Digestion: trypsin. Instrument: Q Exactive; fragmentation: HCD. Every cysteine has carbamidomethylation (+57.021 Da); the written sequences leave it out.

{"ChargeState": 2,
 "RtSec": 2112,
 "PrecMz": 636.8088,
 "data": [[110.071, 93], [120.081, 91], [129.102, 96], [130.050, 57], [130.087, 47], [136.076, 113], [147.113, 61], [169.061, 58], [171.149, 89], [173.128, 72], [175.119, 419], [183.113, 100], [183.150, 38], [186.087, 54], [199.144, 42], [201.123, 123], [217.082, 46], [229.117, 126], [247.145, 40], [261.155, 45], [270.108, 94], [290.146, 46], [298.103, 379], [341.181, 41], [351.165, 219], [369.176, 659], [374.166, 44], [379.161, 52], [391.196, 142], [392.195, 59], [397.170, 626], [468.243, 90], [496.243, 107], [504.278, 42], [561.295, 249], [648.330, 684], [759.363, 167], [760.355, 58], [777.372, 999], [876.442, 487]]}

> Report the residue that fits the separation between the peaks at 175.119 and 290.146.
A residue mass of 115.027, that of aspartate (D), matches the observed gap of 115.027.

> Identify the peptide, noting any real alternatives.
[Gln->pyro-Glu]-QGEVVESGLTDR, probability 99%

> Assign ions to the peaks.
b2 at 169.061, VV-28 internal at 171.149, y1 at 175.119, VV internal at 199.144, EV-28 internal at 201.123, ES internal at 217.082, EV internal at 229.117, a3 at 270.108, y2 at 290.146, b3 at 298.103, a4 at 369.176, y3-17 at 374.166, b4-18 at 379.161, y3 at 391.196, b4 at 397.170, a5 at 468.243, b5 at 496.243, y4 at 504.278, y5 at 561.295, y6 at 648.330, y7-18 at 759.363, y7-17 at 760.355, y7 at 777.372, y8 at 876.442

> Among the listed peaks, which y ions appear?
y1, y2, y3, y4, y5, y6, y7 and y8.

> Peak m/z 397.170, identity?
That peak, m/z 397.170, is b4: the first 4 residues (QGEV), charge 1+.

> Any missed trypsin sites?
No.

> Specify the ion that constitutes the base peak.
The ion at m/z 777.372 is y7, corresponding to the last 7 residues (ESGLTDR), charge 1+.